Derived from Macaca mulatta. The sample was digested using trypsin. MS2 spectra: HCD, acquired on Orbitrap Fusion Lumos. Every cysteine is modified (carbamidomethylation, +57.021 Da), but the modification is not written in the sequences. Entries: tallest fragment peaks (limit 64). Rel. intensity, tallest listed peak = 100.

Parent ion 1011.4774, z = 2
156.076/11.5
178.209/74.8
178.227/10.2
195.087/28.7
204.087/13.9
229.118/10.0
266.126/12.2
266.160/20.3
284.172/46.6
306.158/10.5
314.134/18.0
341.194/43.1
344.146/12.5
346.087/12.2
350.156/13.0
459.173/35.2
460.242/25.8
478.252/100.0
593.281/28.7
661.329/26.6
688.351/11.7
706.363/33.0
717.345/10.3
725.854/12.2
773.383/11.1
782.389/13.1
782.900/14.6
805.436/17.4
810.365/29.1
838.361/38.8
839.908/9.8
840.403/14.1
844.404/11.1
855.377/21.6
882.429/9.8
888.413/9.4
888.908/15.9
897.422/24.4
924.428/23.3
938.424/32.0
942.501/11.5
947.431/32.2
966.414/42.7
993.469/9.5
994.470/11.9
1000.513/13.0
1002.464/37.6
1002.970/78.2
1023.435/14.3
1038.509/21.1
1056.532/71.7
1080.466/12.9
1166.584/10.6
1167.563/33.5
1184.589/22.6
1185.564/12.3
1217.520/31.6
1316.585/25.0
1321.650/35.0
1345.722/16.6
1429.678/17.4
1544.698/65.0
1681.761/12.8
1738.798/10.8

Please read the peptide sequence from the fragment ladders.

Taking the precursor at m/z 1011.4774 with its charge of 2+, we get a neutral mass of 2020.940 Da.

For the y series, read from the C-terminus and start from water plus a proton (19.018):
y2 284.172: +265.154 = a gap that fits H + K (order open)
y3 341.194: +57.022 = G
y4 478.252: +137.058 = H
y5 593.281: +115.029 = D
y6 706.363: +113.082 = L/I
y7 805.436: +99.073 = V
y8 942.501: +137.065 = H
y ion 1056.532: +114.031 = possibly N, or G + G
y ion 1184.589: +128.057 = Q
y ion 1321.650: +137.061 = H
The gap from the last y ion to the whole peptide (MH+) is 700.30, which corresponds to a stretch of undetermined residues

From the N-terminus, the b series, with one proton (1.007) as its origin:
b2 229.118: +228.111 = a gap that fits D + L/I, or E + V, or M + P (order open)
b3 344.146: +115.028 = D
b4 459.173: +115.027 = D
b ion 838.361: +379.188 = a stretch of undetermined residues
b ion 966.414: +128.053 = Q
b ion 1023.435: +57.021 = G
b ion 1080.466: +57.031 = G
b ion 1217.520: +137.054 = H
b ion 1316.585: +99.065 = V
b ion 1429.678: +113.093 = L/I
b ion 1544.698: +115.020 = D
b ion 1681.761: +137.063 = H
b ion 1738.798: +57.037 = G
The last b ion falls 265.14 short of MH+ minus water, which corresponds to a gap that fits H + K (order open)

b 459.173 plus y 1321.650 differs from the neutral mass plus two protons by 242.13 = a gap that fits E + L/I, or K + N (order open)

Putting the steps together: [228.111]DD[242.13]HQGGHVLDHG[265.154]. This is not a full sequence. Each L may be isoleucine.

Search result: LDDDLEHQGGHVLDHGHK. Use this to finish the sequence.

Gap 228.111 -> LD (228.111)
Gap 242.13 -> LE (242.127)
Gap 265.154 -> HK (265.154)
Total: 2020.935 Da calculated, 2020.940 Da from the precursor.

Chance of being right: 99%
Peaks accounted for:
internal-GH 195.09
b2 229.12
internal-HQ 266.13
y2-H2O 266.16
y2 284.17
y3 341.19
b3 344.15
internal-DDD 346.09
b4 459.17
y4-H2O 460.24
y4 478.25
y5 593.28
y12 2+ 661.33
y6-H2O 688.35
y6 706.36
y13-NH3 2+ 717.35
y13 2+ 725.85
y14-H2O 2+ 773.38
y14 2+ 782.39
y7 805.44
a7 810.37
b7 838.36
y15 2+ 839.91
y15 2+ 13C 840.40
y16-H2O 2+ 888.41
y16-NH3 2+ 888.91
y16 2+ 897.42
b17 2+ 938.42
y8 942.50
b8 966.41
p-H2O 2+ 1002.46
p-NH3 2+ 1002.97
b9 1023.44
y10 1056.53
b10 1080.47
y11-H2O 1166.58
y11-NH3 1167.56
y11 1184.59
b11 1217.52
b12 1316.59
y12 1321.65
b13 1429.68
b14 1544.70
b15 1681.76
b16 1738.80